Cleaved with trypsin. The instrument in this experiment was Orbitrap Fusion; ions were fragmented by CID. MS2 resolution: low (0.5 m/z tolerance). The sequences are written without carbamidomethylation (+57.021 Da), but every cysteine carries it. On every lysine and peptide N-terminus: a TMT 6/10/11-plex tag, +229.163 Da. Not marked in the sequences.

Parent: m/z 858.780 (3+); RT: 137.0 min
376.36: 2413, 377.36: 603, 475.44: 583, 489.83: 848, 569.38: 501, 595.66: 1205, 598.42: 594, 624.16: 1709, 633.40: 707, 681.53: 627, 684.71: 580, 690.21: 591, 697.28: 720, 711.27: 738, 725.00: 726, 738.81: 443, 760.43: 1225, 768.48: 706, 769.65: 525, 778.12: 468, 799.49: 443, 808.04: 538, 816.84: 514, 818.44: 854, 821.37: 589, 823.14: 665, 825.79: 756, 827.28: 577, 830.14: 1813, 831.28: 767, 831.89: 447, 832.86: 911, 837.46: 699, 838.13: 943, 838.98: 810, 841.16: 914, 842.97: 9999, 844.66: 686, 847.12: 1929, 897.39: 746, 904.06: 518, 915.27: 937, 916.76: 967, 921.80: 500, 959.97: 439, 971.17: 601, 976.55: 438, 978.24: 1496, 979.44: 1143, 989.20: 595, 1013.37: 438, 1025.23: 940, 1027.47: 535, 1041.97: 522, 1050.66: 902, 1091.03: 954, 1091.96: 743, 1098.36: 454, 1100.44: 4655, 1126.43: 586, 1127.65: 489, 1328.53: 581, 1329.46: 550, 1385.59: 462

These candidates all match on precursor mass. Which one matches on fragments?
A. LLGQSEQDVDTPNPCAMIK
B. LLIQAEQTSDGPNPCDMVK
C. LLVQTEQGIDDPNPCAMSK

B (LLIQAEQTSDGPNPCDMVK). Per candidate, the matched b and y ions number 3 for A, 18 for B and 6 for C.

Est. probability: 0.99
Peak annotations: b18^2 = 1100.44, b14^2 = 847.12, y13-18^2 = 830.14, y9^2 = 624.16, y6 = 978.24, y8^2 = 595.66, b18-18^2 = 1091.03, b14-18^2 = 838.13, b7 = 1025.23, b17^2 = 1050.66, y6^2 = 489.83, b6 = 897.39, b4 = 697.28, b5 = 768.48, b8 = 1126.43, b10 = 1328.53, b10 isotope = 1329.46, b3 = 569.38, b11 = 1385.59